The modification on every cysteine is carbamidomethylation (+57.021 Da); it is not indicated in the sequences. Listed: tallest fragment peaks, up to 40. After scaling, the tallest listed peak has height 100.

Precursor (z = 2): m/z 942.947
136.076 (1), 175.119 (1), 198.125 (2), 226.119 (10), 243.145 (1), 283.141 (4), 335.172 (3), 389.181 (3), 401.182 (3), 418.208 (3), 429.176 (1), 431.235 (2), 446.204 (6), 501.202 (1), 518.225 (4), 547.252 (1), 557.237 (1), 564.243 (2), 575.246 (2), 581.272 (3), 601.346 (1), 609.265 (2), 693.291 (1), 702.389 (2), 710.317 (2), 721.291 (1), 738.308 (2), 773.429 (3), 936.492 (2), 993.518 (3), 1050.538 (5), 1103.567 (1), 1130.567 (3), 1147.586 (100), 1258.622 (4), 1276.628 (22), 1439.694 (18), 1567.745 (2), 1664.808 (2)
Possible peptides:
1. YGPQYEPGGYATAVQQR (prob. 0.99)
Chemical formula: C84H121N23O27; Calculated mass: 1883.8802 Da; Taxon: Trichoplusia ni; Measured neutral mass: 1883.879 Da
Fragment matches:
- immonium Y, 136.076
- y1, 175.119
- int. PQ-CO, 198.125
- int. PQ, 226.119
- int. GPQ, 283.141
- int. PQY, 389.181
- a4, 418.208
- b4-NH3, 429.176
- y3, 431.235
- b4, 446.204
- int. PQYE, 518.225
- int. PGGYAT, 547.252
- a5, 581.272
- y5, 601.346
- b5, 609.265
- y6, 702.389
- a6, 710.317
- b6-NH3, 721.291
- b6, 738.308
- y7, 773.429
- y8, 936.492
- y9, 993.518
- y10, 1050.538
- y11-NH3, 1130.567
- y11, 1147.586
- y12-H2O, 1258.622
- y12, 1276.628
- y13, 1439.694
- y14, 1567.745
- y15, 1664.808

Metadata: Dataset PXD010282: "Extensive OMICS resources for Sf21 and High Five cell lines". Species listed for the study: Spodoptera frugiperda and Trichoplusia ni. Proteolysis: trypsin. Fragment peaks have been charge-reduced to 1+ wherever their charge could be determined.